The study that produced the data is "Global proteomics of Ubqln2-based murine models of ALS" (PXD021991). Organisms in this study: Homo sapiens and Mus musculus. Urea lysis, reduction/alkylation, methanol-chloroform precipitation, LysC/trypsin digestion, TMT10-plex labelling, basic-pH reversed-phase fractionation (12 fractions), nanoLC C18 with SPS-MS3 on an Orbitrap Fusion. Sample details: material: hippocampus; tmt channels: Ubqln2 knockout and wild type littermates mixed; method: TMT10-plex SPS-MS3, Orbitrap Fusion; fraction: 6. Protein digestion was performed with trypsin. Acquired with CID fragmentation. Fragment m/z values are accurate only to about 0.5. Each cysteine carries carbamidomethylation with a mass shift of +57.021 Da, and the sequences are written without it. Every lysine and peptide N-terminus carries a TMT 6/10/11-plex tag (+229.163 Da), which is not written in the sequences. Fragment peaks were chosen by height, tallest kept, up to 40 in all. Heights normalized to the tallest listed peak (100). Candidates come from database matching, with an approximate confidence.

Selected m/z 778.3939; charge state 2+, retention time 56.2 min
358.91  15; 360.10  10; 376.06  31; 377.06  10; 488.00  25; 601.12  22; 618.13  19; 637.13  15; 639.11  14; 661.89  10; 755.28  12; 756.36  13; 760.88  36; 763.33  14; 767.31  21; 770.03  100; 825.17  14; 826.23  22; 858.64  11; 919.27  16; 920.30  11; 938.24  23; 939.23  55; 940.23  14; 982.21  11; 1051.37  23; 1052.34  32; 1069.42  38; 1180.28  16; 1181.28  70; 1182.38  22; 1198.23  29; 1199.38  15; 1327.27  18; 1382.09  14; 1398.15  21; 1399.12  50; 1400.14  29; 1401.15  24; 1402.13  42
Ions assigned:
  376.06 y3+ +SNR
  618.13 y5+ +LE
  488.00 b2+ +EE
  825.17 b5+ +SSY
  938.24 b6+ +I
  1051.37 b7+ +L
  601.12 y5-NH3+
  358.91 b1+ or y3-NH3+
  1180.28 b8+ or y10-NH3+
  770.03 precursor-NH3++
  377.06 y3+ iso1
Assignment: EESSYILESNR
Confidence in the match: toss-up, 50%
Close rivals: EESSYLLESNR - toss-up, 50%
Precursor neutral mass: 1554.773 Da